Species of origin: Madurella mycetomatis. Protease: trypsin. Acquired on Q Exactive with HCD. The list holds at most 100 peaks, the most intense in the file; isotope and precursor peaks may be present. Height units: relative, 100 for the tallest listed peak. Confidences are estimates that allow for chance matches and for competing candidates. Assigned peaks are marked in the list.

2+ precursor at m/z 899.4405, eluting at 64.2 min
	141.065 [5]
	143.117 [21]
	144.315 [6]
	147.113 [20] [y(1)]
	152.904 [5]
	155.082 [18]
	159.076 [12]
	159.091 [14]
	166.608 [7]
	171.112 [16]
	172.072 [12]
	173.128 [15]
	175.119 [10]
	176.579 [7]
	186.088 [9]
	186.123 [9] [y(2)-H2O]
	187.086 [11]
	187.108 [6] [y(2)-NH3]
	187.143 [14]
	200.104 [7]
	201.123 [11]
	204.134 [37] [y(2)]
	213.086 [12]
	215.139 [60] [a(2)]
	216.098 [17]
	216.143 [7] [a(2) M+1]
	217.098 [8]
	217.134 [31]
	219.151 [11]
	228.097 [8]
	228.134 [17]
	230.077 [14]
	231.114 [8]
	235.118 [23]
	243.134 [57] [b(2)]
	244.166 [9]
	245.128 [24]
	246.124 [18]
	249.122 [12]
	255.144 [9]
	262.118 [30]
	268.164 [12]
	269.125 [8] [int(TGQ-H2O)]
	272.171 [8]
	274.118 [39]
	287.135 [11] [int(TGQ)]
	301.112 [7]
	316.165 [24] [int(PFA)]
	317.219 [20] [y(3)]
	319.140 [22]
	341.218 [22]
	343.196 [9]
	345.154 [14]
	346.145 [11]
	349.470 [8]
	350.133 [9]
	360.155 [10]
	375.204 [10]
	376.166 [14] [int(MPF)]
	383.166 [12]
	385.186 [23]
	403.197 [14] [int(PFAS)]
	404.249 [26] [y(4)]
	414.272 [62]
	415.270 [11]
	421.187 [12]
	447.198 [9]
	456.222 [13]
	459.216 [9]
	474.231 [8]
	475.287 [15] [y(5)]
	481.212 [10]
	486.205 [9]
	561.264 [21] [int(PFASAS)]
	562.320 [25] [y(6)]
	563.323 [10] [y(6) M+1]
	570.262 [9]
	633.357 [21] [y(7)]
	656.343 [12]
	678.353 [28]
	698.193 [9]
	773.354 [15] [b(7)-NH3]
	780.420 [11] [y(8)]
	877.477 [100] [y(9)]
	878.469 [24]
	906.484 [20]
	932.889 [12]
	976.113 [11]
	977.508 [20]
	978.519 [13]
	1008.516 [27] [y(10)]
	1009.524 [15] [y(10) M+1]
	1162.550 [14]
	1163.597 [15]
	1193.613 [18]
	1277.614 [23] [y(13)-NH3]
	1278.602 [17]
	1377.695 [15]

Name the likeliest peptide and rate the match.
1. LEFNTGQMPFASASIGK (90%)

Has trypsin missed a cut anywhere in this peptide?
There are none.

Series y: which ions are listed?
y1, y2, y3, y4, y5, y6, y7, y8, y9 and y10.

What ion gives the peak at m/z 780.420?
The peak at m/z 780.420 is y(8): the last 8 residues (FASASIGK), charge 1+.